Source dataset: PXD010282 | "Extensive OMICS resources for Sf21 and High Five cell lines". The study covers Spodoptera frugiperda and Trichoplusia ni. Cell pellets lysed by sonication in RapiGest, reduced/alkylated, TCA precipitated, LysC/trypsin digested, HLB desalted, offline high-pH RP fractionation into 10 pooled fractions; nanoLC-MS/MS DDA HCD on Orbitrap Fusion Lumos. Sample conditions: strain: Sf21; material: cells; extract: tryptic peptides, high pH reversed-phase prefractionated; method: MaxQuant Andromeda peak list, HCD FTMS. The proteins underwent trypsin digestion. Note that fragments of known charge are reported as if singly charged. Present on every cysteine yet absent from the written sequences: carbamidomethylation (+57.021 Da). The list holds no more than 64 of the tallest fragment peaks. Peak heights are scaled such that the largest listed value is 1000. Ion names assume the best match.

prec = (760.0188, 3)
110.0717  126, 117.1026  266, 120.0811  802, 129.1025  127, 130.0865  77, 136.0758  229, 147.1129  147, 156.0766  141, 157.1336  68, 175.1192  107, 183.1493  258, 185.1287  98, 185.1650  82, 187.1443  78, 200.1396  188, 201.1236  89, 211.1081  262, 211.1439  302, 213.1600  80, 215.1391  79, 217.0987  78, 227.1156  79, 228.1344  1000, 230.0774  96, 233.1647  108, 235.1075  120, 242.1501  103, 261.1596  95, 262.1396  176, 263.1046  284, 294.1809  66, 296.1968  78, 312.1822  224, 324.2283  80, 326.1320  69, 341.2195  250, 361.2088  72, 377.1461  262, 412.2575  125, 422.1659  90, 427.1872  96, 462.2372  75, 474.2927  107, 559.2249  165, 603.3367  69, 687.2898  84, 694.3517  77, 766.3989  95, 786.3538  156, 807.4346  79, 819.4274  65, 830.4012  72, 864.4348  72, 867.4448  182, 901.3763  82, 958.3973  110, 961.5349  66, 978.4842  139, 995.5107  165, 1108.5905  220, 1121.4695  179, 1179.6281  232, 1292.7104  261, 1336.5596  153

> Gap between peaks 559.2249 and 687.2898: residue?
Gap of 128.0649 observed, consistent with residue mass 128.0586 for glutamine (Q).

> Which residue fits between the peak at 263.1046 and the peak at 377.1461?
Gap: 114.0415 | Match: asparagine (N) | Residue mass: 114.0429

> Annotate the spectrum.
- 147.1129: y1
- 262.1396: y2
- 422.1659: y3
- 559.2249: y4
- 687.2898: y5
- 786.3538: y6
- 901.3763: y7
- 958.3973: y8
- 1121.4695: y9
- 1336.5596: y11
- 830.4012: y14++
- 263.1046: b2
- 377.1461: b3
- 129.1025: y1-H2O
- 130.0865: y1-NH3
- 235.1075: a2
- 324.2283: PLL internal
- 110.0717: imm H
- 120.0811: imm F
- 136.0758: imm Y

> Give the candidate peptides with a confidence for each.
FDNIEPLLSQYGN[Deamidated]VQHCDK
Conf.: confident